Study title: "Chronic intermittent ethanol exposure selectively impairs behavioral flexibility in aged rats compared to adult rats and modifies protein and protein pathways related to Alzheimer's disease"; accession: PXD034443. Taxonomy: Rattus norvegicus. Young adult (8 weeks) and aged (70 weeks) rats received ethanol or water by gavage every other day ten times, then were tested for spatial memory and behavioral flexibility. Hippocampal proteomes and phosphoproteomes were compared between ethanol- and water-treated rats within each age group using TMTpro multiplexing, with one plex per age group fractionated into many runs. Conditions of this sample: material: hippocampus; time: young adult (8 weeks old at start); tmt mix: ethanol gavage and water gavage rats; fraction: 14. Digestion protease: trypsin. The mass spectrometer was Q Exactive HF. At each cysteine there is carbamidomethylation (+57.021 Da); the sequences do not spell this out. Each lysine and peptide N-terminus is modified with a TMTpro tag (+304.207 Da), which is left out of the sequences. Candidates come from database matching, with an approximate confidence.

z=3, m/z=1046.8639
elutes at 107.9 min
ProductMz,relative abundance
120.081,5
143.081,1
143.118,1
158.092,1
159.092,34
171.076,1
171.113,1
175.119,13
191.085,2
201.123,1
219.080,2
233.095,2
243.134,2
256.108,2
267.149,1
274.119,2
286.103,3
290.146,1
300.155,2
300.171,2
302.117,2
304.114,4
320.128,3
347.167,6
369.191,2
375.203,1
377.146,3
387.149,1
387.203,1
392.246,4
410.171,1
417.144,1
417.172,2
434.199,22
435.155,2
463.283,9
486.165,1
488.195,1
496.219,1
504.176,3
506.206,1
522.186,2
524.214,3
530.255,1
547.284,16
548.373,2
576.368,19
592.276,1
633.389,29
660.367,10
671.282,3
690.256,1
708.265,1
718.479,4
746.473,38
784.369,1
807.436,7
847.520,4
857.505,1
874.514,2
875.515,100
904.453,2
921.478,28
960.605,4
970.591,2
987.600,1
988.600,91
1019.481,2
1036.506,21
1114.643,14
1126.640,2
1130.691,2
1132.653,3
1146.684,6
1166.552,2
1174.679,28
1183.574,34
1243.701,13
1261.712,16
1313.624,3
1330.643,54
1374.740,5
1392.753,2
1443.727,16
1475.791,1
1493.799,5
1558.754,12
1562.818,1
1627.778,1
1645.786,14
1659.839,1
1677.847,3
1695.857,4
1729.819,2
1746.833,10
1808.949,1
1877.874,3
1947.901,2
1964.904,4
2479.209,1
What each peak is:
| m/z | ion |
|---|---|
| 175.12 | y1 +R |
| 290.15 | y2 +D |
| 347.17 | y3 +G |
| 434.20 | y4 +S |
| 547.28 | y5 +I |
| 660.37 | y6 +I |
| 807.44 | y7 +F |
| 921.48 | y8 +N |
| 1036.51 | y9 +D |
| 1183.57 | y10 +F |
| 1330.64 | y11 +F |
| 1443.73 | y12 +I |
| 1558.75 | y13 +D |
| 1645.79 | y14 +S |
| 1746.83 | y15 +T |
| 1877.87 | y16 +M |
| 1964.90 | y17 +S |
| 392.25 | b1 +S |
| 463.28 | b2 +A |
| 576.37 | b3 +I |
| 633.39 | b4 +G |
| 746.47 | b5 +L |
| 875.52 | b6 +E |
| 988.60 | b7 +L |
| 1174.68 | b8 +W |
| 1261.71 | b9 +S |
| 1392.75 | b10 +M |
| 1493.80 | b11 +T |
| 1695.86 | b13 +SD |
| 1808.95 | b14 +I |
| 2479.21 | b19 |
| 158.09 | y1-17 |
| 417.17 | y4-17 |
| 530.26 | y5-17 |
| 904.45 | y8-17 |
| 1019.48 | y9-17 |
| 1166.55 | y10-17 |
| 1313.62 | y11-17 |
| 1627.78 | y14-18 |
| 1729.82 | y15-17 |
| 857.51 | b6-18 |
| 970.59 | b7-18 |
| 1243.70 | b9-18 |
| 1374.74 | b10-18 |
| 1475.79 | b11-18 |
| 1562.82 | b12-18 |
| 1677.85 | b13-18 |
| 548.37 | a3 |
| 718.48 | a5 |
| 847.52 | a6 |
| 960.61 | a7 |
| 1146.68 | a8 |
| 143.12 | internal-IG-28 |
| 171.11 | internal-IG |
| 191.09 | internal-SM-28 |
| 201.12 | internal-IS |
| 219.08 | internal-SM |
| 233.10 | internal-MT |
| 243.13 | internal-LE |
| 256.11 | internal-WS-18 |
| 274.12 | internal-WS |
| 286.10 | internal-TSD-18 |
| 300.16 | internal-GLE |
| 300.17 | internal-LW |
| 302.12 | internal-SMT-18 |
| 304.11 | internal-TSD |
| 320.13 | internal-SMT |
| 369.19 | internal-LWS-18 |
| 375.20 | internal-NFI |
| 377.15 | internal-FDN |
| 387.20 | internal-LWS |
| 410.17 | internal-FFD |
| 435.16 | internal-MTSD |
| 506.21 | internal-WSMT |
| 524.21 | internal-FFDN |
| 120.08 | F immonium |
| 159.09 | W immonium |
Proposed sequence: SAIGLELWSMTSDIFFDNFIISGDR
Conf.: almost certain
Theoretical neutral mass: 3137.5704 Da
Explained intensity: 94%
Backbone bonds with an ion: 24 of 24
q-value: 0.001
Organism: Rattus norvegicus
Measured neutral mass: 3137.570 Da
Termini: one end was not made by the enzyme
Stretches of unproven order: none